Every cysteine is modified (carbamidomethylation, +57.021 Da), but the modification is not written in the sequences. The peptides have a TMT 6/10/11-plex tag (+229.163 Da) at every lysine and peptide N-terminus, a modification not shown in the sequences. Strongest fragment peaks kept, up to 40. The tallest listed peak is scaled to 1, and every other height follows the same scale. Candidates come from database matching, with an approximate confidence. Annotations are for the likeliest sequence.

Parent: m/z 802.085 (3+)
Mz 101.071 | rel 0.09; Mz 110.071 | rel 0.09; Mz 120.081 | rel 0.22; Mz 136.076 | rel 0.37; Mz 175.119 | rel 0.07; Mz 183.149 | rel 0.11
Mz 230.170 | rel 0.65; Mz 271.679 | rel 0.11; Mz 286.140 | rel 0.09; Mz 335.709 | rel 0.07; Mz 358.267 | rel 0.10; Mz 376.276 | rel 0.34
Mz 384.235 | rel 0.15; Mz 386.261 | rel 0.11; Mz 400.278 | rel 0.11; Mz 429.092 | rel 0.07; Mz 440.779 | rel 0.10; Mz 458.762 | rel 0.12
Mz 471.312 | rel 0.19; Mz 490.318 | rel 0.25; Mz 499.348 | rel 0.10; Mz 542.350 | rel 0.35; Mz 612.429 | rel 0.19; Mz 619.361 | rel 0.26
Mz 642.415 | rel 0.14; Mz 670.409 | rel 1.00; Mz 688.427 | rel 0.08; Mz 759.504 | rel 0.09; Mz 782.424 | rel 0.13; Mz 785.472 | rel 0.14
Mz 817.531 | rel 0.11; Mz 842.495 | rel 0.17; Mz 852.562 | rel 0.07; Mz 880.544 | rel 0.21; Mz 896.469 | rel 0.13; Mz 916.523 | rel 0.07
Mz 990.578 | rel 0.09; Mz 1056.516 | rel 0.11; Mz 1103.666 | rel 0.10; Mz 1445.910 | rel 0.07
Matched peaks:
y1 +K: 376.276
y2 +N: 490.318
y3 +E: 619.361
y4 +Y: 782.424
y5 +N: 896.469
b2 +GI: 400.278
b3 +A: 471.312
b4 +A: 542.350
b5 +Q: 670.409
b7 +PL: 880.544
y1-H2O: 358.267
a5: 642.415
immonium Q: 101.071
immonium F: 120.081
immonium Y: 136.076
whole tag: 230.170
Likeliest peptide: GIAAQPLFTGYCNYENK [0.99]
Modifications: only the fixed ones | Formula: C103[13C]8H168N24[15N]2O31S | Backbone bonds with an ion: 10 of 16 | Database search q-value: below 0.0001 | Order taken from the database: G1-I2, P6-L7, F8-C12

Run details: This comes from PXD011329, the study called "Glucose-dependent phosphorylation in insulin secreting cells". Source species: Rattus norvegicus. The study asks how glucose stimulation changes protein phosphorylation and kinase activity over time in insulin-secreting rat beta-cells. INS-1E cells were exposed to high glucose (16.7 mM) or kept at low glucose (2.5 mM) for 5, 30 and 60 min. Samples were TMT10plex-multiplexed, so each run holds several conditions, and both phospho-enriched and non-enriched fractions were analysed. Recorded for this sample: strain: INS-1E; material: cell lysate; medium: Krebs-Ringer bicarbonate HEPES buffer; multiplexed conditions: high glucose 16.7 mM and low glucose 2.5 mM at 5, 30 and 60 min. The peptides result from digestion with trypsin. The instrument in this experiment was LTQ Orbitrap Elite.